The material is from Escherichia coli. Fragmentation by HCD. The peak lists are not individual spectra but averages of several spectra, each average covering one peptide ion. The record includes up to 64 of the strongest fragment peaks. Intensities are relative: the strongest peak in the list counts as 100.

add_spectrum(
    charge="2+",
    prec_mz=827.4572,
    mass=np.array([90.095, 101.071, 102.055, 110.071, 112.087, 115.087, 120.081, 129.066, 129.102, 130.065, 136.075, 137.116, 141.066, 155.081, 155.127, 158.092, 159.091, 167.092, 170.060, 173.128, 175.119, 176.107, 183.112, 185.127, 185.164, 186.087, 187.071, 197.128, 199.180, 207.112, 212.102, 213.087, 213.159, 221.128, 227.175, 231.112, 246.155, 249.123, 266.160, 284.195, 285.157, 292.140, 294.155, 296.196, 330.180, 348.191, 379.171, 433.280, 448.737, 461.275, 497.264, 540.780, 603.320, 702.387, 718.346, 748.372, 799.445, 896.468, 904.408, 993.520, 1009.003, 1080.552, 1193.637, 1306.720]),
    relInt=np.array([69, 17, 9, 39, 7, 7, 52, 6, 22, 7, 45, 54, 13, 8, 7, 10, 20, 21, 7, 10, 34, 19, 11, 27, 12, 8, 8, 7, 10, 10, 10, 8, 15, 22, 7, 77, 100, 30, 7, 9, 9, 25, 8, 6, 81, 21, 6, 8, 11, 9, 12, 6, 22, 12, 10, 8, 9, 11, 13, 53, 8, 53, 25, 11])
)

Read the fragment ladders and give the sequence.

Precursor neutral mass is 1652.900 Da (m/z 827.4572, charge state 2+).

y ions read from the C-terminal end; the starting point is water plus a proton (19.018):
y1 175.119: +156.101 = R
y2 246.155: +71.036 = A
y? 603.320: +357.165 = an unassigned stretch
y? 702.387: +99.067 = V
y? 896.468: +194.081 = a gap consistent with G + H
y? 993.520: +97.052 = P
y? 1080.552: +87.032 = S
y? 1193.637: +113.085 = L/I
y? 1306.720: +113.083 = L/I
Difference between MH+ and the last y ion: 347.19 = an unassigned stretch

From the N-terminus, the b series, with one proton (1.007) as its origin:
b2 249.123: +248.116 = a gap consistent with F + T
b3 348.191: +99.068 = V
b4 461.275: +113.084 = L/I

Partial sequence: [248.116 Da]VLLSP[194.081 Da]V[357.165 Da]AR. Leu and Ile weigh the same, so both are written L.

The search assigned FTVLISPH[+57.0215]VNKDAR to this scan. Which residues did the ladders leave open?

- FT: calculated 248.116, observed 248.116
- H[+57.0215]: calculated 194.080, observed 194.081
- NKD: calculated 357.165, observed 357.165
The whole peptide comes to 1652.900 Da, against 1652.900 measured.

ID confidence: almost certain, 99%
Explained peaks: 110.07 -> immonium H, 112.09 -> immonium R-NH3, 120.08 -> immonium F, 158.09 -> y1-NH3, 175.12 -> y1, 185.16 -> internal-VL-CO, 187.07 -> internal-DA, 199.18 -> internal-LI-CO, 213.16 -> internal-VL, 221.13 -> a2, 227.18 -> internal-LI, 231.11 -> b2-H2O, 246.16 -> y2, 249.12 -> b2, 266.16 -> internal-H[+57.0215]V-CO, 292.14 -> internal-PH[+57.0215], 294.16 -> internal-H[+57.0215]V, 330.18 -> b3-H2O, 348.19 -> b3, 379.17 -> internal-SPH[+57.0215], 433.28 -> a4, 448.74 -> y7++, 461.28 -> b4, 497.26 -> y8++, 540.78 -> y9++, 603.32 -> y5, 702.39 -> y6, 748.37 -> internal-PH[+57.0215]VNKD, 896.47 -> y7, 993.52 -> y8, 1080.55 -> y9, 1193.64 -> y10, 1306.72 -> y11